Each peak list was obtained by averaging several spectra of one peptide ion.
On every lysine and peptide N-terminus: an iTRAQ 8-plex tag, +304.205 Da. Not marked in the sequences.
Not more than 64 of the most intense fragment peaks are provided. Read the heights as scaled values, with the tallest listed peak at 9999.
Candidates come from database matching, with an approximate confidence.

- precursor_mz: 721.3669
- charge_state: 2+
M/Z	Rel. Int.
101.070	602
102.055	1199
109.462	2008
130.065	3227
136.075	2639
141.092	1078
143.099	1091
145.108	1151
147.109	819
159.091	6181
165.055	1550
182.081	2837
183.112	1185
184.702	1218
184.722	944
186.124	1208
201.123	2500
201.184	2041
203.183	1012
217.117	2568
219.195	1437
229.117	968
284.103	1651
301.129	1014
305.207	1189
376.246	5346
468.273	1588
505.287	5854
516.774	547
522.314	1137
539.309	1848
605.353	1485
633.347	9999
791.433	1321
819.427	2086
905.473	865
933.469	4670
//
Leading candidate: AEQWNVEVY
Assignment confidence: 99%
PTMs: only the fixed ones
Formula: C59[13C]7H96N15[15N]O20
Intensity explained: 63%
Organism: Arabidopsis thaliana
Assigned peaks: 101.070 [immonium Q], 102.055 [immonium E], 136.075 [immonium Y], 159.091 [immonium W], 182.081 [y1], 201.123 [int VE-CO], 229.117 [int VE], 301.129 [int WN], 305.207 [whole tag], 376.246 [b1], 505.287 [b2], 605.353 [a3], 633.347 [b3], 791.433 [a4], 819.427 [b4], 905.473 [a5], 933.469 [b5]

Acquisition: Organism(s): Arabidopsis thaliana. Ions fragmented via HCD.